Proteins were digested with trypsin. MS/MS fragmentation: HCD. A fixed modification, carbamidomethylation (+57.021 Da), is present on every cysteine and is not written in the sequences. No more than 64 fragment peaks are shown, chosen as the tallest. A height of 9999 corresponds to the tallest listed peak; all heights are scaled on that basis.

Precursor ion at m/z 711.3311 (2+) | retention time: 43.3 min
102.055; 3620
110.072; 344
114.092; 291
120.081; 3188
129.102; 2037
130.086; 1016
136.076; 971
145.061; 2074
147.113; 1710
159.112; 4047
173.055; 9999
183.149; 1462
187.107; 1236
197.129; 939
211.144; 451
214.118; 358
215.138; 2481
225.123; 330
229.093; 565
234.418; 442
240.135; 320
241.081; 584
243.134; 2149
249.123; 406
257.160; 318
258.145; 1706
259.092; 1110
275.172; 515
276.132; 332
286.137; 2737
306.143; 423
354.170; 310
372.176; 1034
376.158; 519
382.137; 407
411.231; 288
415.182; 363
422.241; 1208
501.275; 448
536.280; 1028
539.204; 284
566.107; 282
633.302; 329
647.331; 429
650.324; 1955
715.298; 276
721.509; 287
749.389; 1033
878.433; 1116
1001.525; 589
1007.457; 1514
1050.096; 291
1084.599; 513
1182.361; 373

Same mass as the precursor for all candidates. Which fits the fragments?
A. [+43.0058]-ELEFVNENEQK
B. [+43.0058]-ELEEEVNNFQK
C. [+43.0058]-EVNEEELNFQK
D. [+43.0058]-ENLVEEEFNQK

[+43.0058]-ELEEEVNNFQK (B). Matched fragment ions of the b and y series: 5 for A, 10 for B, 5 for C and 4 for D.

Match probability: 99%
Peak labels: [(147.113, "y1"), (275.172, "y2"), (422.241, "y3"), (536.280, "y4"), (650.324, "y5"), (749.389, "y6"), (878.433, "y7"), (173.055, "b1"), (286.137, "b2"), (415.182, "b3"), (129.102, "y1-H2O"), (130.086, "y1-NH3"), (257.160, "y2-H2O"), (633.302, "y5-NH3"), (145.061, "a1"), (258.145, "a2"), (214.118, "int(VN)"), (215.138, "int(LE-CO)"), (225.123, "int(LE-H2O)"), (229.093, "int(NN)"), (241.081, "int(EE-H2O)"), (243.134, "int(LE)"), (259.092, "int(EE)"), (276.132, "int(FQ)"), (372.176, "int(LEE)"), (376.158, "int(NNF)"), (102.055, "imm(E)"), (120.081, "imm(F)")]